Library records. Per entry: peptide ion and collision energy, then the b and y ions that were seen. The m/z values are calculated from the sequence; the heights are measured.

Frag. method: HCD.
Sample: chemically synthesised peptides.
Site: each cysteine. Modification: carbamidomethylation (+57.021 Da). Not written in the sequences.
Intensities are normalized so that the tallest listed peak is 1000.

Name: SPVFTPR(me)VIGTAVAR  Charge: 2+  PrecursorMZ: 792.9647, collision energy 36
  175.119|1000 [y1]
  185.092|530 [b2]
  246.156|70 [y2]
  284.160|790 [b3]
  345.224|50 [y3]
  431.229|280 [b4]
  527.330|330 [y10++]
  532.277|90 [b5]
  574.331|190 [y6]
  585.338|60 [b11++]
  620.856|80 [b12++]
  651.388|220 [y12++]
  687.415|340 [y7]
  749.449|80 [y14++]
  786.483|320 [y8]
  1240.705|240 [b12]
  1339.773|100 [b13]
  1410.810|310 [b14]

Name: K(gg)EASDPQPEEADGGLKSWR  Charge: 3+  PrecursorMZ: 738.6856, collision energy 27
  175.119|50 [y1]
  361.198|30 [y2]
  371.672|50 [b6++]
  372.188|240 [b2]
  373.719|20 [y6++]
  402.230|200 [y7++]
  435.701|40 [b7++]
  443.225|190 [b3]
  448.230|100 [y3]
  459.743|50 [y8++]
  484.228|30 [b8++]
  495.262|80 [y9++]
  530.257|70 [b4]
  559.783|70 [y10++]
  576.325|90 [y4]
  613.270|30 [b10++]
  624.304|30 [y11++]
  645.284|630 [b5]
  648.789|20 [b11++]
  672.831|1000 [y12++]
  736.860|20 [y13++]
  742.337|70 [b6]
  746.431|40 [y6]
  785.386|920 [y14++]
  803.452|230 [y7]
  842.900|120 [y15++]
  870.395|510 [b7]
  886.416|190 [y16++]
  918.479|200 [y8]
  921.935|560 [y17++]
  967.448|10 [b8]
  986.456|120 [y18++]
  989.516|180 [y9]
  1118.559|160 [y10]
  1225.533|20 [b10]
  1247.601|50 [y11]
  1344.654|500 [y12]
  1411.597|20 [b12]

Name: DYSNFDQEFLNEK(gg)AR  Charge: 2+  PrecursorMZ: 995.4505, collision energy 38
  175.119|400 [y1]
  246.156|300 [y2]
  279.098|540 [b2]
  366.130|180 [b3]
  488.294|400 [y3]
  617.337|270 [y4]
  627.241|120 [b5]
  731.379|740 [y5]
  844.464|750 [y6]
  991.532|1000 [y7]
  1120.575|620 [y8]
  1248.633|590 [y9]
  1363.660|640 [y10]
  1510.729|180 [y11]
  1624.771|60 [y12]
  1711.803|40 [y13]

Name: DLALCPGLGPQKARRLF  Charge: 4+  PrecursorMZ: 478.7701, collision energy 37
  166.086|50 [y1]
  229.118|170 [b2]
  300.155|100 [b3]
  339.210|10 [y8+++]
  413.239|30 [b4]
  435.271|20 [y3]
  447.270|120 [y12+++]
  500.614|40 [y13+++]
  508.312|80 [y8++]
  536.822|280 [y9++]
  593.364|130 [y10++]
  621.875|300 [y11++]
  670.401|1000 [y12++]
  750.417|170 [y13++]